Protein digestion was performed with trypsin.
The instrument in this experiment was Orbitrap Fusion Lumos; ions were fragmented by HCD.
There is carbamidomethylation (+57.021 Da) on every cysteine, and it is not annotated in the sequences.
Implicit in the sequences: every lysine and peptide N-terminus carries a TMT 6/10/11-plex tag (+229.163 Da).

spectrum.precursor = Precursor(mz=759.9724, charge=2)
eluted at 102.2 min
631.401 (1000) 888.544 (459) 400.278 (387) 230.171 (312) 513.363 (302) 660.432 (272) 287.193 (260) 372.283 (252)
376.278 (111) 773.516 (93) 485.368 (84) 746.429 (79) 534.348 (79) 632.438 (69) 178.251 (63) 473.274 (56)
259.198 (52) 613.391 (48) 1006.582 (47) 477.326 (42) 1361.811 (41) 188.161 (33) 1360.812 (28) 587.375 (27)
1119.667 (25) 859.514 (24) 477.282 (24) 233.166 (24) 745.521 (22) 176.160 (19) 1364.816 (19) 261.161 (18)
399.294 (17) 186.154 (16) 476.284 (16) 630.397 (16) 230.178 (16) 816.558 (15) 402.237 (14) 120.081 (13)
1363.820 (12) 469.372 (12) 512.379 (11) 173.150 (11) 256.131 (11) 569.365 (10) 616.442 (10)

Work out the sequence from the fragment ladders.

The 2+ precursor at m/z 759.9724 corresponds to a neutral mass of 1517.930 Da.

y series, C-terminal residue first, counted from water plus a proton (19.018):
y1 376.278: +357.260 = K(+229.16)
y2 477.326: +101.048 = T
y3 534.348: +57.022 = G
y4 631.401: +97.053 = P
y5 746.429: +115.028 = D
y6 859.514: +113.085 = L/I
y7 1006.582: +147.068 = F
y8 1119.667: +113.085 = L/I
MH+ - last y ion: 399.27 = perhaps A + V, or G + L/I, after taking off the terminal +229.16 (order unknown)

b ladder, starting at 1.007 for a proton, read from the N-terminus:
b1 287.193: +286.186 = G with the terminal +229.16
b2 400.278: +113.085 = L/I
b3 513.363: +113.085 = L/I
b4 660.432: +147.069 = F
b5 773.516: +113.084 = L/I
b6 888.544: +115.028 = D

GIIFIDPGTK, calculated mass 1517.922 Da, is the peptide that was matched. Note that the steps do not separate L from I.

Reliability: 99%
Annotation: 631.401 [y4] | 888.544 [b6] | 400.278 [b2] | 230.171 [intact tag] | 513.363 [b3] | 660.432 [b4] | 287.193 [b1] | 372.283 [a2] | 376.278 [y1] | 773.516 [b5] | 485.368 [a3] | 746.429 [y5] | 534.348 [y3] | 632.438 [a4] | 259.198 [a1] | 613.391 [y4-18] | 1006.582 [y7] | 477.326 [y2] | 1119.667 [y8] | 859.514 [y6] | 233.166 [internal-IF-28] | 745.521 [a5] | 261.161 [internal-IF] | 120.081 [imm(F)] | 256.131 [internal-PGT]